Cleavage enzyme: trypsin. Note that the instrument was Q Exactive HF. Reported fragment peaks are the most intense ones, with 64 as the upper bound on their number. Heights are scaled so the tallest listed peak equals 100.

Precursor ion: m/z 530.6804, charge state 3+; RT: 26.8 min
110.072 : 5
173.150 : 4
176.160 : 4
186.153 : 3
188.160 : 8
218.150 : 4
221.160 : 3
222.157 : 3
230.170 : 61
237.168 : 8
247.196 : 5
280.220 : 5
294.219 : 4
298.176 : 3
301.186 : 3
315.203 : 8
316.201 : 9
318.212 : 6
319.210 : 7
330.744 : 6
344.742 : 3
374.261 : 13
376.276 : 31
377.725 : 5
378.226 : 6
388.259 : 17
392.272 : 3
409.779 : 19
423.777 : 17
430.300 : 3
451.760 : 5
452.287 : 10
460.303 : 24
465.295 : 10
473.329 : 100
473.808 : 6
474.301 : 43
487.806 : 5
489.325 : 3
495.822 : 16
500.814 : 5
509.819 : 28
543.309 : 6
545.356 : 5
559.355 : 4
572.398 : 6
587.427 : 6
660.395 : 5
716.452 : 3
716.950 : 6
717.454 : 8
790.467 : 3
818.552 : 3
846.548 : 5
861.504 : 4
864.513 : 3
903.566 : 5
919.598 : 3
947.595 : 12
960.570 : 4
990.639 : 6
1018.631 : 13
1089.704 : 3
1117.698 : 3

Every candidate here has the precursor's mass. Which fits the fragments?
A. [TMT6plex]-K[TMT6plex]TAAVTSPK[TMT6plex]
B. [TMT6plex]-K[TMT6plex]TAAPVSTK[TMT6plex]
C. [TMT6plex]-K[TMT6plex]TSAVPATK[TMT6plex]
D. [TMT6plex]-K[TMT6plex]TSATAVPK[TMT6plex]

D: [TMT6plex]-K[TMT6plex]TSATAVPK[TMT6plex].

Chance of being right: 0.99
Assigned peaks: whole tag = 230.170; y2^2 = 237.168; b1^2 = 294.219; b2^2 = 344.742; y1 = 376.276; b3^2 = 388.259; b4^2 = 423.777; b5-H2O^2 = 465.295; y2 = 473.329; b5^2 = 474.301; b6-H2O^2 = 500.814; b6^2 = 509.819; b7^2 = 559.355; y3 = 572.398; b1 = 587.427; a4 = 818.552; b4 = 846.548; a5 = 919.598; b5 = 947.595; a6 = 990.639; b6 = 1018.631; a7 = 1089.704; b7 = 1117.698